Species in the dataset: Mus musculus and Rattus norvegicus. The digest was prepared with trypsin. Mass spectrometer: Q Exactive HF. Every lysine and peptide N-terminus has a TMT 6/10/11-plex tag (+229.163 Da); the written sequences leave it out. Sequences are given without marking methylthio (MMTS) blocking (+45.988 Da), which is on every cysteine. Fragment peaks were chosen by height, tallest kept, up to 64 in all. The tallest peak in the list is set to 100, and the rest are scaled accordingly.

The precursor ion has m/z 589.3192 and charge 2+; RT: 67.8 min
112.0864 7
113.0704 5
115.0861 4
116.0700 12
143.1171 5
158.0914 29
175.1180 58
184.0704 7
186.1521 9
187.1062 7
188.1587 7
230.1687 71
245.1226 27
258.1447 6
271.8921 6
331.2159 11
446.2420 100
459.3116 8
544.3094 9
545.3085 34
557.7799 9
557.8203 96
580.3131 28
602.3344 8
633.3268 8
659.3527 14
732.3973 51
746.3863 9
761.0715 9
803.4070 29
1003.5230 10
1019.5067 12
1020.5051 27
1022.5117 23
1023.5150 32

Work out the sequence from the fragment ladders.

A neutral mass of 1176.624 Da follows from the precursor at m/z 589.3192 with charge 2+.

Take water plus a proton (19.018) as the start and read the y series from the C-terminus:
y1 175.1180: +156.1002 = R
y 633.3268: +458.2088 = a gap, not read here
y 732.3973: +99.0705 = V
Gap between the last y ion and the whole peptide (MH+): 445.23 = a gap consistent with D + T, or E + S, after taking off the terminal +229.16

Take a proton (1.007) as the start and read the b series from the N-terminus:
b1 331.2159: +330.2086 = T with the terminal +229.16
b2 446.2420: +115.0261 = D
b3 545.3085: +99.0665 = V
b4 602.3344: +57.0259 = G
b5 659.3527: +57.0183 = G
b6 746.3863: +87.0336 = S
b7 803.4070: +57.0207 = G
b9 1003.5230: +200.1160 = a gap consistent with L/I + S, or T + V
Final b -> MH+ less water: 156.10 = R

Partial sequence: TDVGGSG[200.1160]R.

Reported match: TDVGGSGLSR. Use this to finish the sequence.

200.1160 = LS (calculated 200.116)
Whole peptide: calculated 1176.630 Da, measured 1176.624.

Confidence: near certain, 99%
Peak identities:
- 175.1180: y(1)
- 633.3268: y(7)
- 732.3973: y(8)
- 331.2159: b(1)
- 446.2420: b(2)
- 545.3085: b(3)
- 602.3344: b(4)
- 659.3527: b(5)
- 746.3863: b(6)
- 803.4070: b(7)
- 1003.5230: b(9)
- 158.0914: y(1)-17
- 245.1226: y(2)-17
- 580.3131: prec-18^2
- 258.1447: SGL internal
- 112.0864: imm(R-17)
- 230.1687: intact tag